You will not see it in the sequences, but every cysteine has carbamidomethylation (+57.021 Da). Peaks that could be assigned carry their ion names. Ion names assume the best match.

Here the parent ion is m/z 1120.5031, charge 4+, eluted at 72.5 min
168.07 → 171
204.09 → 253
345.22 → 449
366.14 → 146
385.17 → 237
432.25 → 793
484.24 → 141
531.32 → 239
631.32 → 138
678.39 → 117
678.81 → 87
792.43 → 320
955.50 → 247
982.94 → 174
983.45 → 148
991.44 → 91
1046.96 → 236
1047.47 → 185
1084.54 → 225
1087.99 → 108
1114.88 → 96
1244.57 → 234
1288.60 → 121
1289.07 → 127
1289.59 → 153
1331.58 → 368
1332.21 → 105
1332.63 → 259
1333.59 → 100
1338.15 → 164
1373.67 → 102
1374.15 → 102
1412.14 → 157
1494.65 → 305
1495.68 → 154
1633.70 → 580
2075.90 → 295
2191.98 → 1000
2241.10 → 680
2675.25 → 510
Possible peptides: no peptide assigned

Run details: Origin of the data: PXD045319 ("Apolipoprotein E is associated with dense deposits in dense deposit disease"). The origin of the sample is Homo sapiens. Recorded for this sample: material: laser-microdissected glomeruli (FFPE kidney biopsy); clinical group: C3 glomerulonephritis. Cleaved with trypsin.